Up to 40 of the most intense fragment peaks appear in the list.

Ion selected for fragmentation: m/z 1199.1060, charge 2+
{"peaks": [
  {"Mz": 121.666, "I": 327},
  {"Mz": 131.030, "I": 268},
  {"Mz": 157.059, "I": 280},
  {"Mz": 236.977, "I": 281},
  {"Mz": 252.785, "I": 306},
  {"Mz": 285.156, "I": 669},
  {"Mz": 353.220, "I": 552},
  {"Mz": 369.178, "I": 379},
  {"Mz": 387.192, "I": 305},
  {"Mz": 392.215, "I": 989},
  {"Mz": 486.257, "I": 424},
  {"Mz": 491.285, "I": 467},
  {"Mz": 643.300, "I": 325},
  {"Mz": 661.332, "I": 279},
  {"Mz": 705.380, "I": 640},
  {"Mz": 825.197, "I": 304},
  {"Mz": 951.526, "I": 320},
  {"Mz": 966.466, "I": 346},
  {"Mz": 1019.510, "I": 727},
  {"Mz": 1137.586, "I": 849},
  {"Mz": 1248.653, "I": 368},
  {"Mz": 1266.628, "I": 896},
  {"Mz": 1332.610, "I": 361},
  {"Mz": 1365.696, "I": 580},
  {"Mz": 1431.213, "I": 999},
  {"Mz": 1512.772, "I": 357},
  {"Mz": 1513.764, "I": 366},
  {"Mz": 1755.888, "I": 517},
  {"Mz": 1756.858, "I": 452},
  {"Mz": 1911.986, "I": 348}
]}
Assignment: LGDTVGVDQFVEGEFVDVVGTSK
Match confidence: highly likely, 90%
Could also be: none
Formula: C106H165N25O38; Theoretical neutral mass: 2396.1747 Da; Precursor mass error: +9.5 ppm; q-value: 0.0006; Protein match: Large ribosomal subunit protein uL3 (rplC, F0REZ2); Position in protein: 91-113; Taxon: Cellulophaga lytica; Neutral mass: 2396.197 Da
Annotated peaks: 392.22 is y4 | 491.29 is y5 +V | 705.38 is y7 +DV | 951.53 is y9 +FV | 1137.59 is y11 +GE | 1266.63 is y12 +E | 1365.70 is y13 +V | 1512.77 is y14 +F | 387.19 is b4 | 486.26 is b5 +V | 369.18 is b4-18 | 1513.76 is y14 iso1

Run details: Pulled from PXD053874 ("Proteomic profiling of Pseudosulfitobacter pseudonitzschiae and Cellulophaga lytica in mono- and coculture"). Organisms in this study: Cellulophaga lytica and Pseudosulfitobacter pseudonitzschiae. Sample conditions: material: cells from agar colonies; medium: RMAR agar (1.2% agar). The protease here was trypsin. The measurements used Orbitrap Exploris 480 as the mass spectrometer and HCD for fragmentation.